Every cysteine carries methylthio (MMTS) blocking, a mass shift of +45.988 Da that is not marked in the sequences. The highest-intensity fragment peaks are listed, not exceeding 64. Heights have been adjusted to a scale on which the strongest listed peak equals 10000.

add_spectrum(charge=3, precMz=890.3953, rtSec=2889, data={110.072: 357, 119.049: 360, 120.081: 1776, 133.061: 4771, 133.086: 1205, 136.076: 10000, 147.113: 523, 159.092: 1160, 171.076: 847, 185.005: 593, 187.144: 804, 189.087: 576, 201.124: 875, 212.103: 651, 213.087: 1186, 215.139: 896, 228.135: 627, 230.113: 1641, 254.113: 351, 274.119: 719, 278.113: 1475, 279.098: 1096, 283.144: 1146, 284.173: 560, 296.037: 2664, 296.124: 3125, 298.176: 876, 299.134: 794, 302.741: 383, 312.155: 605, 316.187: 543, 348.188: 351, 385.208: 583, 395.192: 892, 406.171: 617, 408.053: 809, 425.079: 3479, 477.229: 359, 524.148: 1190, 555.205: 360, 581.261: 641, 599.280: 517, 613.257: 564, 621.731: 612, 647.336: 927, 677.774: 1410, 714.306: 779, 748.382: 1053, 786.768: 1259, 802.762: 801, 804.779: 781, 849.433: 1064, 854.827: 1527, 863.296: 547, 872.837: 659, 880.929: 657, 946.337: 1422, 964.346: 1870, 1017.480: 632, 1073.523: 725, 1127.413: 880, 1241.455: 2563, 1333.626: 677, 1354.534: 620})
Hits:
  TPQNSADCTYNLSSTLTLTSTQYN - 80%
  TQPNSADCTYNLSSTLTLTSTQYN - 5%
Peak annotations (first sequence): immonium Y 136.076 | y1 133.061 | y2 296.124 | b11 1241.455 | b9 964.346 | y2-H2O 278.113 | b9-H2O 946.337 | y2-NH3 279.098 | b10 1127.413 | internal TLT-H2O 298.176 | b7 714.306 | b6-H2O 581.261 | b12 1354.534 | y3-H2O 406.171 | internal PQNSAD 613.257 | b8 863.296 | internal TLT 316.187 | b6 599.280

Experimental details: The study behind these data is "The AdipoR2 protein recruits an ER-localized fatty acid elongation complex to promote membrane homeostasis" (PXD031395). The study's record names Caenorhabditis elegans and Homo sapiens. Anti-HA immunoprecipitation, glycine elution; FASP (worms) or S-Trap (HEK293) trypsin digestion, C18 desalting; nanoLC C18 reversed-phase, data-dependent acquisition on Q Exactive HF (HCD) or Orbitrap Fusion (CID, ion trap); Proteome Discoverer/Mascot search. The sample: strain: HEK293; material: cells; genotype: HA::AdipoR2 stable expression; extract: anti-HA immunoprecipitate; method: Q Exactive HF, HCD. The digesting enzyme was trypsin. Tandem mass spectra were obtained by HCD.